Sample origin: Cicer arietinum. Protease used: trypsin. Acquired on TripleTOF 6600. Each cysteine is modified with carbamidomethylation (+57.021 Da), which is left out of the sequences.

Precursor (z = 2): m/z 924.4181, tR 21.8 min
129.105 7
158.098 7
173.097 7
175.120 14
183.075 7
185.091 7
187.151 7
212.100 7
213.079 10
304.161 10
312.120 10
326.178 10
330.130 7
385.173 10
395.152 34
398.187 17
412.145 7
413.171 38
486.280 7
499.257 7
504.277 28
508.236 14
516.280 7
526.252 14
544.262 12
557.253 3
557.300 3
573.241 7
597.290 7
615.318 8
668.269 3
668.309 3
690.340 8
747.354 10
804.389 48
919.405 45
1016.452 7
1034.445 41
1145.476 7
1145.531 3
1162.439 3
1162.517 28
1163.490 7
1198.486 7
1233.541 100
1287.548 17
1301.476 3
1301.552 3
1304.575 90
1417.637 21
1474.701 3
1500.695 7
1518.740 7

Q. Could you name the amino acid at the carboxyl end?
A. The residue is arginine (R).

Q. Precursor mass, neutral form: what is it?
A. Neutral mass = 2 × (m/z − 1.00728) = 1846.822 Da.

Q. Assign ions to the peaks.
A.
175.120  y1 +R
304.161  y2 +E
504.277  y4 +SL
690.340  y6 +GE
747.354  y7 +G
804.389  y8 +G
919.405  y9 +D
1034.445  y10 +D
1162.517  y11 +Q
1233.541  y12 +A
1304.575  y13 +A
1417.637  y14 +L
330.130  b3 +EAE
544.262  b5 +TL
615.318  y5-H2O
1145.476  y11-NH3
573.241  y11-NH3²⁺
1287.548  y13-NH3
1500.695  y15-H2O
183.075  b2-H2O
312.120  b3-H2O
413.171  b4-H2O
526.252  b5-H2O
597.290  b6-H2O
1198.486  b13-NH3

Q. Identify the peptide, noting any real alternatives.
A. EAETLAAQDDGGGESLER
Posterior probability: 0.99
Alternatives: none close

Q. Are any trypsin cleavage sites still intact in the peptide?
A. Zero.

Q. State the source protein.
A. ABC transporter F family member 1 (LOC101504835, A0A1S2YK90), residues 152 to 169.

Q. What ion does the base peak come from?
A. Ion: y12. m/z: 1233.541. Corresponds to the last 12 residues (AQDDGGGESLER), charge 1+.